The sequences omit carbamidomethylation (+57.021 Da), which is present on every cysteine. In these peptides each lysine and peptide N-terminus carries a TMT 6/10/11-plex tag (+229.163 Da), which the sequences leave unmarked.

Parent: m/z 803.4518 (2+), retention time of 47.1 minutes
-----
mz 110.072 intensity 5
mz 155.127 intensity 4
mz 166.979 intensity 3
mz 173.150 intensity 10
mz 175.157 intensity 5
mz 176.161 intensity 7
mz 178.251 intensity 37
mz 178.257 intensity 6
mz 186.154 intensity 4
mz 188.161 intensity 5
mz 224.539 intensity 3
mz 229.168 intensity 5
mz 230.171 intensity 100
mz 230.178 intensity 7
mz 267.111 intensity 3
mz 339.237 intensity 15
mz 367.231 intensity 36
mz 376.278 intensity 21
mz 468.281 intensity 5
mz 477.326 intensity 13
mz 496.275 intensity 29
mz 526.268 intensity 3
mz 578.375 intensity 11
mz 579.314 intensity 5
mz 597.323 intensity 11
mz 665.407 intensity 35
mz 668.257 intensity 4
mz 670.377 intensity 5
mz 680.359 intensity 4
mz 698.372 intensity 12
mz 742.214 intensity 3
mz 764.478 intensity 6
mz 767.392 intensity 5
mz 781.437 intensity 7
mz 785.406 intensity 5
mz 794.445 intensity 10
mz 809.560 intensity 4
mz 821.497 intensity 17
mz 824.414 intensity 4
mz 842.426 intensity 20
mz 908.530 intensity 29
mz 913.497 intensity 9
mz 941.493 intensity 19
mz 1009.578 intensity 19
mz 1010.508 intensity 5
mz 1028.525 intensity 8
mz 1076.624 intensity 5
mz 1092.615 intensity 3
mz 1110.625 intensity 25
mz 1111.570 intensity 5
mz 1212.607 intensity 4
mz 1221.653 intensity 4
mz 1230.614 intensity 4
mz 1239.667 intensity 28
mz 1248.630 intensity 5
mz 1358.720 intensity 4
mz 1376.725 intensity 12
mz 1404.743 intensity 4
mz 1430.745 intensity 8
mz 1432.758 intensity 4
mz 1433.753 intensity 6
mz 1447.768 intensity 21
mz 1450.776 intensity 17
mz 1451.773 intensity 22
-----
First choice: HETTSGVSTTK (confidence 99%)
PTMs: only the fixed ones | Precursor mass error: +7.2 ppm | Cleavages seen: 10 of 10 | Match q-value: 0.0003 | Cleavage: one end was not made by the enzyme
Fragment ions: 110.072 is immonium H; 230.171 is tag ion; 339.237 is a1; 367.231 is b1; 376.278 is y1; 468.281 is a2; 477.326 is y2; 496.275 is b2; 578.375 is y3; 579.314 is b3-H2O; 597.323 is b3; 665.407 is y4; 670.377 is a4; 680.359 is b4-H2O; 698.372 is b4; 764.478 is y5; 767.392 is b5-H2O; 785.406 is b5; 794.445 is precursor-H2O++; 821.497 is y6; 824.414 is b6-H2O; 842.426 is b6; 908.530 is y7; 913.497 is a7; 941.493 is b7; 1009.578 is y8; 1010.508 is b8-H2O; 1028.525 is b8; 1092.615 is y9-H2O; 1110.625 is y9; 1111.570 is b9-H2O; 1212.607 is b10-H2O; 1221.653 is y10-H2O; 1230.614 is b10; 1239.667 is y10

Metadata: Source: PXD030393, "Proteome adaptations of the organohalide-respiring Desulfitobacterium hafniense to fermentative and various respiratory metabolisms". The biological source of the sample is Desulfitobacterium hafniense DCB-2. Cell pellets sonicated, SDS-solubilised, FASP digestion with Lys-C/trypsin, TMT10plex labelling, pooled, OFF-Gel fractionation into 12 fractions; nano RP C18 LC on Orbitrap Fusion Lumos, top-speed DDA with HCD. Proteins were proteolysed with trypsin. For these measurements the instrument was Orbitrap Fusion Lumos and fragmentation was done by HCD.